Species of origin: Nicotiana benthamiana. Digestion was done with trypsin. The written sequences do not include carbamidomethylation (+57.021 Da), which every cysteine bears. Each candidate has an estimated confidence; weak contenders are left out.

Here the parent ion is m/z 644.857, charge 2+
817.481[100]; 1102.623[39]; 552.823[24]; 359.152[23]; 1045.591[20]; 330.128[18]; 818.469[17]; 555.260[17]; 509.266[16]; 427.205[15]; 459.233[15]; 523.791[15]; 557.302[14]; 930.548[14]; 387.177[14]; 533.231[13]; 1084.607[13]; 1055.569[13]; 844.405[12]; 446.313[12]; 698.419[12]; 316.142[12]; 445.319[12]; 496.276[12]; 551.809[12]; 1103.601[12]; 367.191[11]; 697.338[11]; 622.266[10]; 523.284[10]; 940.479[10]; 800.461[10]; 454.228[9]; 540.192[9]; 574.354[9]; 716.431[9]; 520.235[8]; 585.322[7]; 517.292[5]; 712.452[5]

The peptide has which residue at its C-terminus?
Lysine, K.

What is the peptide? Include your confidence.
SVGDLTAAELKGK
Reliability: near certain

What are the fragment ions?
817.481 (y8), 1102.623 (y11), 359.152 (b4), 1045.591 (y10), 930.548 (y9), 1084.607 (y11-H2O), 844.405 (b9), 698.419 (y7-H2O), 445.319 (y4), 551.809 (y11 2+), 697.338 (b8-H2O), 800.461 (y8-NH3), 454.228 (b5-H2O), 574.354 (y5), 716.431 (y7)

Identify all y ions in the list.
y4, y5, y7, y8, y9, y10 and y11.